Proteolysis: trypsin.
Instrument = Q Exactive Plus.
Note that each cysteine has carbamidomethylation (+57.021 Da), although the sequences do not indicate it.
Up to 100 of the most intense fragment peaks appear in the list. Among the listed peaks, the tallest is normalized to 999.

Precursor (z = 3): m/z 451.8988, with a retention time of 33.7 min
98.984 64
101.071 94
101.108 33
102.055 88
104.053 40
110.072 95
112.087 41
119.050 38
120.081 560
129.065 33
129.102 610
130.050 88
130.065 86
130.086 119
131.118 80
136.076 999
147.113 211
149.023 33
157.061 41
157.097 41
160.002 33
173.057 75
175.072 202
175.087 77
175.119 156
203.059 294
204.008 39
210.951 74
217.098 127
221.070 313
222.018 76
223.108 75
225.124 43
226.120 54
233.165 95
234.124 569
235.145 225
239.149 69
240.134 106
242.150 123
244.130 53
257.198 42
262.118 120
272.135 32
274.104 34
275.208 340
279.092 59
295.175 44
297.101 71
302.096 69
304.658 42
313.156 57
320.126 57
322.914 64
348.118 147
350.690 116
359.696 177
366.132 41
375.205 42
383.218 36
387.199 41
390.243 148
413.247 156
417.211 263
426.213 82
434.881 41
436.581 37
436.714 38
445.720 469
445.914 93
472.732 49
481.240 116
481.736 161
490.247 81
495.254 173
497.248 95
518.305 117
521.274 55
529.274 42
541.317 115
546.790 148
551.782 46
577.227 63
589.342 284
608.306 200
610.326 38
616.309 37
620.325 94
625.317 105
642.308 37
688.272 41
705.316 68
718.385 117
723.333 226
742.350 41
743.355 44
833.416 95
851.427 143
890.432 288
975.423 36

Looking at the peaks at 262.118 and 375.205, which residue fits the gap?
The gap equals 113.087 and corresponds to leucine or isoleucine (L/I), which has a residue mass of 113.084.

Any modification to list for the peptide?
Yes. To report: deamidation on N6.

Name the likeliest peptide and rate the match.
1) NFIQKN[Deamidated]SMDKK (near certain, 99%)

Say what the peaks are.
147.113 -> y1; 275.208 -> y2; 521.274 -> y4; 608.306 -> y5; 304.658 -> y5(2+); 723.333 -> y6; 851.427 -> y7; 490.247 -> y8(2+); 546.790 -> y9(2+); 620.325 -> y10(2+); 262.118 -> b2; 375.205 -> b3; 833.416 -> b7; 417.211 -> b7(2+); 129.102 -> y1-H2O; 130.086 -> y1-NH3; 257.198 -> y2-H2O; 705.316 -> y6-H2O; 481.240 -> y8-H2O(2+); 481.736 -> y8-NH3(2+); 234.124 -> a2; 101.071 -> imm Q; 101.108 -> imm K; 104.053 -> imm M; 120.081 -> imm F

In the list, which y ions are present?
y1, y2, y4, y5, y6, y7, y8, y9 and y10.